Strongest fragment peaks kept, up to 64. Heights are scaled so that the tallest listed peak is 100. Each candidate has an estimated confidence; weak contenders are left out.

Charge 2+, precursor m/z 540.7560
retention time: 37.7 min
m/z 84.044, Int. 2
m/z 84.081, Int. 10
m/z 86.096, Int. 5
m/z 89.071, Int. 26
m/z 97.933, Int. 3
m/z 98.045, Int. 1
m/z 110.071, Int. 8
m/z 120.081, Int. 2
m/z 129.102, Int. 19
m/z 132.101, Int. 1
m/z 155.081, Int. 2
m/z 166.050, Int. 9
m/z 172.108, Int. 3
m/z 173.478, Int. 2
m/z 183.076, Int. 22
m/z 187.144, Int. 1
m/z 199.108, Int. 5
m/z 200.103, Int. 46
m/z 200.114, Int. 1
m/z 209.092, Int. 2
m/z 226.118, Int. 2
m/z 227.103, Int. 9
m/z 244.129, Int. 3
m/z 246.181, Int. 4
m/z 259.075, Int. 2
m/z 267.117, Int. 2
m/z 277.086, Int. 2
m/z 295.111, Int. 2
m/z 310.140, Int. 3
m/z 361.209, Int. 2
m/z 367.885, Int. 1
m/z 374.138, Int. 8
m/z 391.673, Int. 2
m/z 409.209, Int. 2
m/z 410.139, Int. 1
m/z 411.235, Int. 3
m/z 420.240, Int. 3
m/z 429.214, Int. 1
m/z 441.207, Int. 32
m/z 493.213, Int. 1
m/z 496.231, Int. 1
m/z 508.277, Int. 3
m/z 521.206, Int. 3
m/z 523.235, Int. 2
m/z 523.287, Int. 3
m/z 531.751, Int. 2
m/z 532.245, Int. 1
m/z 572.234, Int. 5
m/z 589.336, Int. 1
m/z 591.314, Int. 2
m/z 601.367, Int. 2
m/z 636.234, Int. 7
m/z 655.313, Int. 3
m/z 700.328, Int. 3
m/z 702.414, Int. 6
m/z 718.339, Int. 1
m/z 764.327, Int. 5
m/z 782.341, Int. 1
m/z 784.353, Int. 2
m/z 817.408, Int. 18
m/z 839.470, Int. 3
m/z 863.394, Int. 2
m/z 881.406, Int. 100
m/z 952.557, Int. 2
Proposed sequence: AQPEM[Oxidation]FDKV (prob. 0.99)
Formula: C47H73N11O16S
Monoisotopic mass: 1079.4957 Da
Error: +1.6 ppm
Share of listed intensity explained: 72%
Bond coverage: 6 of 8
Measured neutral mass: 1079.497 Da
Peaks accounted for:
m/z 246.18: y2
m/z 361.21: y3
m/z 508.28: y4
m/z 655.31: y5
m/z 784.35: y6
m/z 881.41: y7
m/z 441.21: y7^2+
m/z 200.10: b2
m/z 591.31: y5-64
m/z 817.41: y7-64
m/z 863.39: y7-18
m/z 409.21: y7-64^2+
m/z 496.23: y8-18^2+
m/z 183.08: b2-17
m/z 172.11: a2
m/z 531.75: precursor-18^2+
m/z 532.25: precursor-17^2+
m/z 199.11: int PE-28
m/z 209.09: int PE-18
m/z 226.12: int QP
m/z 227.10: int PE
m/z 244.13: int DK
m/z 259.08: int EM[Oxidation]-18
m/z 267.12: int M[Oxidation]F-28
m/z 277.09: int EM[Oxidation]
m/z 295.11: int M[Oxidation]F
m/z 374.14: int PEM[Oxidation]
m/z 410.14: int M[Oxidation]FD
m/z 521.21: int PEM[Oxidation]F
m/z 636.23: int PEM[Oxidation]FD
m/z 764.33: int PEM[Oxidation]FDK
m/z 84.04: imm(E-18)
m/z 84.08: imm(K-17)
m/z 120.08: imm(F)

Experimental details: The sample was taken from Homo sapiens. Experimental condition: run type: fraction series; strain: SK-N-MC expressing HLA-A*02:01; material: cells; health: Ewing sarcoma; treatment: interferon gamma; dose: 100 IU/mL; time: 24 h; extract: HLA class I peptides (bb7.2 immunoprecipitation); fraction: 8. Protease: none. Data were collected with HCD fragmentation on Orbitrap Fusion.